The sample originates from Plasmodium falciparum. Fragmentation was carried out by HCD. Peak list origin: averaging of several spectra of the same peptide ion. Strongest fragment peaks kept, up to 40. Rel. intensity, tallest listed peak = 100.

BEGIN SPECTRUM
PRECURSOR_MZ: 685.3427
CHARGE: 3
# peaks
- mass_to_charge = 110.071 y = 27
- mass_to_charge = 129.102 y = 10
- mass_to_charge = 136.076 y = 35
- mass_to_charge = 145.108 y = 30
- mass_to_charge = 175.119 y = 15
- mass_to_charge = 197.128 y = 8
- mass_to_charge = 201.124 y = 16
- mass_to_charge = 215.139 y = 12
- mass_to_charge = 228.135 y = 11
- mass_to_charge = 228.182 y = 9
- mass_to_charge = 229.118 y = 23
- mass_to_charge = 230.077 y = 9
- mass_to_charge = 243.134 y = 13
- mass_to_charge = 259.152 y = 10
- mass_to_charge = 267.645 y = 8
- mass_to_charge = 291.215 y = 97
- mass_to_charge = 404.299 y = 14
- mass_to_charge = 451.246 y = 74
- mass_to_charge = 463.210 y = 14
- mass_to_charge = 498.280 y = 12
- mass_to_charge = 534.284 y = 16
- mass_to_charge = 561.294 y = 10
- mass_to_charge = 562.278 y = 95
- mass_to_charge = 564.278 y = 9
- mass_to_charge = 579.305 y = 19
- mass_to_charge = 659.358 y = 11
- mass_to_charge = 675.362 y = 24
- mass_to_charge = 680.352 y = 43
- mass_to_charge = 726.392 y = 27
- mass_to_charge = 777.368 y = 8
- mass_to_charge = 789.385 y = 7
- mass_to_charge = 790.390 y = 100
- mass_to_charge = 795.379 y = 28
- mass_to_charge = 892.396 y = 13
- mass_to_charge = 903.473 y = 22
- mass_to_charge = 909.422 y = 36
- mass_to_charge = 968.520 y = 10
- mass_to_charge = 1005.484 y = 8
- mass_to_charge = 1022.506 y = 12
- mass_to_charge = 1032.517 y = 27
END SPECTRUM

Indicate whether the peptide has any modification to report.
Yes - an iTRAQ 4-plex tag on the N-terminus, oxidation on M2, carbamidomethylation on C14 and an iTRAQ 4-plex tag on K15.

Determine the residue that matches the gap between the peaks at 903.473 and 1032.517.
Observed difference: 129.044. Matching residue: glutamate (E). Residue mass: 129.043.

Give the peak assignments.
291.22 = y1, 451.25 = y2, 579.31 = y3, 680.35 = y4, 795.38 = y5, 909.42 = y6, 1022.51 = y7, 259.15 = b1, 463.21 = b3, 562.28 = b4, 675.36 = b5, 790.39 = b6, 903.47 = b7, 1032.52 = b8, 561.29 = y3-H2O, 777.37 = y5-H2O, 892.40 = y6-NH3, 1005.48 = y7-NH3, 498.28 = b4-CH4SO, 726.39 = b6-CH4SO, 968.52 = b8-CH4SO, 534.28 = a4, 201.12 = internal-LD-CO, 215.14 = internal-LE-CO, 228.14 = internal-LN, 229.12 = internal-LD, 230.08 = internal-ND, 243.13 = internal-LE, 145.11 = tag ion

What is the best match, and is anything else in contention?
[iTRAQ4plex]-NM[Oxidation]GVLDLELNDTQC[Carbamidomethyl]K[iTRAQ4plex], probability 0.99

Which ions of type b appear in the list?
b1, b3, b4, b5, b6, b7 and b8.

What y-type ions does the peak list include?
y1, y2, y3, y4, y5, y6 and y7.

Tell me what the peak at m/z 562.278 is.
m/z 562.278 is identified as b4, representing the first 4 residues (NMGV), charge 1+.